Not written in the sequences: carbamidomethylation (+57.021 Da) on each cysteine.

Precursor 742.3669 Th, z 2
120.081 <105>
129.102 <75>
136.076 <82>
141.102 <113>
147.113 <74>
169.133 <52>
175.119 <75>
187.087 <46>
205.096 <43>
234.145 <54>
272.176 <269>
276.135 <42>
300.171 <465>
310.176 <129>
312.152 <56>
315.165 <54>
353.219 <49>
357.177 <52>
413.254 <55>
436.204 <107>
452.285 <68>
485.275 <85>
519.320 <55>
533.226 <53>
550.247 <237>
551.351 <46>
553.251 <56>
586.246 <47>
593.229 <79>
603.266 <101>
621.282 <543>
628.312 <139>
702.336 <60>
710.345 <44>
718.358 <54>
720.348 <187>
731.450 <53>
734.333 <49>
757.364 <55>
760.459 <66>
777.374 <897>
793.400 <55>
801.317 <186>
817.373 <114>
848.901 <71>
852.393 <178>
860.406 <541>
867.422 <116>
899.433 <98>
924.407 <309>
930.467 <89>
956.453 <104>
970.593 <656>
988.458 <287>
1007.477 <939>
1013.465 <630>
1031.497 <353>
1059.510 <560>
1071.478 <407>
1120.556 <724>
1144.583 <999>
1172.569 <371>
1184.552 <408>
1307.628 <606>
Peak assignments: 147.113 (y_1 +K), 234.145 (y_2 +S), 436.204 (y_4 +SD), 550.247 (y_5 +N), 621.282 (y_6 +A), 720.348 (y_7 +V), 777.374 (y_8 +G), 924.407 (y_9 +M(ox)), 1071.478 (y_10 +F), 1184.552 (y_11 +L), 300.171 (b_2 +LW), 413.254 (b_3 +L), 129.102 (y_1-H2O), 603.266 (y_6-H2O), 702.336 (y_7-H2O), 860.406 (y_9-CH4SO), 1007.477 (y_10-CH4SO), 1120.556 (y_11-CH4SO), 1031.497 (b_9-NH3), 272.176 (a_2), 120.081 (imm. F)
Matches:
1) LWLFM(ox)GVANSDSK - 99%
PTMs: oxidation on M5
Backbone bonds with an ion: 10 of 12
From protein: ferredoxin--NADP(+) reductase (PPAR00522_LOCUS18055, A0A7S0YNY5)
Residues: 233-245
Observed mass: 1482.719 Da
Order not fixed by the main ion series: L1-W2, S10-D11

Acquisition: In terms of species, the sample is from Polytomella sp. SAG 198.80. Recorded for this sample: strain: SAG 198.80; material: cells; medium: HBP medium with butyrate (1 gC/L); time: exponential growth phase. Digestion of the proteins employed trypsin. Instrument of acquisition: Q Exactive HF.